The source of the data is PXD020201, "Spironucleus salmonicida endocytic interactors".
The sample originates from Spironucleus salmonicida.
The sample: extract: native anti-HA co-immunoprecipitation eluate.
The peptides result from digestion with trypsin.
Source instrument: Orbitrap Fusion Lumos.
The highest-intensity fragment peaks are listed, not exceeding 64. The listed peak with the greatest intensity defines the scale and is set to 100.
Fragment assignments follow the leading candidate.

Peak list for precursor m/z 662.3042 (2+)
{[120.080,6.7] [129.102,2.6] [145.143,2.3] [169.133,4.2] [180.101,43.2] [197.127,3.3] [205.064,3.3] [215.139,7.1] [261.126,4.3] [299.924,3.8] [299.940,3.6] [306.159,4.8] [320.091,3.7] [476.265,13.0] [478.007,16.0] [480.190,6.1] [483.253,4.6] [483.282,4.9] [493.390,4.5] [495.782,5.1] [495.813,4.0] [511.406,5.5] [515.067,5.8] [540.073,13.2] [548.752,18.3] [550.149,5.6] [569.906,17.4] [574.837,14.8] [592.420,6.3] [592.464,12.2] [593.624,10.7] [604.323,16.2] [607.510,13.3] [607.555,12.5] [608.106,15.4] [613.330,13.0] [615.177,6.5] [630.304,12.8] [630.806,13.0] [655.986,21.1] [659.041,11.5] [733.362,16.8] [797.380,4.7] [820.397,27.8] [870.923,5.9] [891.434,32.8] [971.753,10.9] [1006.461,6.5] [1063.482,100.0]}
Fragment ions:
y2 +MR	306.159
y4 +GI	476.265
y5 +Q	604.323
y6 +E	733.362
y7 +S	820.397
y8 +A	891.434
y9 +D	1006.461
y10 +G	1063.482
b2 +LM(ox)	261.126
b2-CH4SO	197.127
precursor-CH4SO^2+	630.304
internal M(ox)GD	320.091
precursor-CH4SO^2+ M+1	630.806
Best match: LM(ox)GDASEQGIMR [confident, 99%]
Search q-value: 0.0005; Species: Spironucleus salmonicida; Neutral mass: 1322.594 Da